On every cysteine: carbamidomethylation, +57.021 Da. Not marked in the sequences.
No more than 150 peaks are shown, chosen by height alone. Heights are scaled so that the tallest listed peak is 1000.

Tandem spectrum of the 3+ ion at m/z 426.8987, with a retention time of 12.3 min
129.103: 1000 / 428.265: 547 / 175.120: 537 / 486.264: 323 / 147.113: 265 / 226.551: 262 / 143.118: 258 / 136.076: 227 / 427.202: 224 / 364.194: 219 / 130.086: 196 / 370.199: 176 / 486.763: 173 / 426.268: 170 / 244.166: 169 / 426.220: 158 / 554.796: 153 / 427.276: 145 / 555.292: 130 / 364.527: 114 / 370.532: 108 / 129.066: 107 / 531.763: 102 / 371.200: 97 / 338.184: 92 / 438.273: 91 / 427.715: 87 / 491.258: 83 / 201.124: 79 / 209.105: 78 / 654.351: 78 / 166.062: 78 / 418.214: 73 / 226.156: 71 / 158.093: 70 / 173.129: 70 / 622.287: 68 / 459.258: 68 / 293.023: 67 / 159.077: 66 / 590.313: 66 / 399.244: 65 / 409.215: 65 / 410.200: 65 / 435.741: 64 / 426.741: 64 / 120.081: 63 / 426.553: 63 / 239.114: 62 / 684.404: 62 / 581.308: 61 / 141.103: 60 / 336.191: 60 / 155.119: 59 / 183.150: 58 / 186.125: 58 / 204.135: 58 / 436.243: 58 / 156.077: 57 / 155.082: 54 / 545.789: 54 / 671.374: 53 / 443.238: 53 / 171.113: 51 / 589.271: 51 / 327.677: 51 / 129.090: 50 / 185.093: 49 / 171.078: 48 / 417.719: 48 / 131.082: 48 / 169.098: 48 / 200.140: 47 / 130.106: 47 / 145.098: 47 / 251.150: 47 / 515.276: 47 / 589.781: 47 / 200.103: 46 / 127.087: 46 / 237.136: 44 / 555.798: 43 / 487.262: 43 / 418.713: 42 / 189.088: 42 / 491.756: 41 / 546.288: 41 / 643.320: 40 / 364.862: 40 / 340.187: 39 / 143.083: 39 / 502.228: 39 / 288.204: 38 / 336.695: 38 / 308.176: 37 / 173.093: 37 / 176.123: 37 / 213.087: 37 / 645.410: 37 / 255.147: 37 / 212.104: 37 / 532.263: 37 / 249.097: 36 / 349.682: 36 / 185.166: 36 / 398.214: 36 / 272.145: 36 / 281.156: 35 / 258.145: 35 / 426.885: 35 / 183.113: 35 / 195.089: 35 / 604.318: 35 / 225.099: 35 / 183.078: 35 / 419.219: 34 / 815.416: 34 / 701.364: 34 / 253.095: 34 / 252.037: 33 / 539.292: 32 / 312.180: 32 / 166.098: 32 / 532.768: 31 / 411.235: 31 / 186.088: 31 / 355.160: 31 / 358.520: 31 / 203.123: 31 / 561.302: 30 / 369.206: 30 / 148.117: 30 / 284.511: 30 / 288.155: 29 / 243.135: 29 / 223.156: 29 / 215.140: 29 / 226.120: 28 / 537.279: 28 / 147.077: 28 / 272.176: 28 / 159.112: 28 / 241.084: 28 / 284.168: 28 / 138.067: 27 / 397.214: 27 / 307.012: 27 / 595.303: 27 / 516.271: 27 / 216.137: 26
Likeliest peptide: AVHTAQPGWRR
Confidence in the match: 99%
Alternative assignments: none found
Modified residues: none
Monoisotopic mass: 1277.6741 Da
Error: +0.1 ppm
Share of listed intensity explained: 25%
Backbone bonds with an ion: 6 of 10
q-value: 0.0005
Protein: 6-phosphogluconate dehydrogenase, decarboxylating (FOMPIDRAFT_1021897, S8G1G7)
Precursor neutral mass: 1277.674 Da
Order not fixed by the main ion series: A5-Q6, P7-R10
Ion assignments:
175.120 → y1
486.264 → y8^2+
143.118 → a2
370.199 → y9^3+
486.763 → y8^2+ isotope
554.796 → y9^2+
555.292 → y9^2+ isotope
370.532 → y9^3+ isotope
338.184 → VHT internal
654.351 → y5-NH3
158.093 → y1-NH3
590.313 → b6-H2O
409.215 → b4
435.741 → y7^2+
336.191 → y5^2+
436.243 → y7^2+ isotope
545.789 → y9-H2O^2+
671.374 → y5
171.113 → b2
327.677 → y5-NH3^2+
555.798 → y9^2+ 2nd isotope
487.262 → y8^2+ 2nd isotope
546.288 → y9-H2O^2+ isotope
336.695 → y5^2+ isotope
308.176 → b3
176.123 → y1 isotope
604.318 → y10^2+

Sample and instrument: Taxon: Fomitopsis pinicola. Peptides were generated by digestion with trypsin. Analysis was carried out on Orbitrap Exploris 480.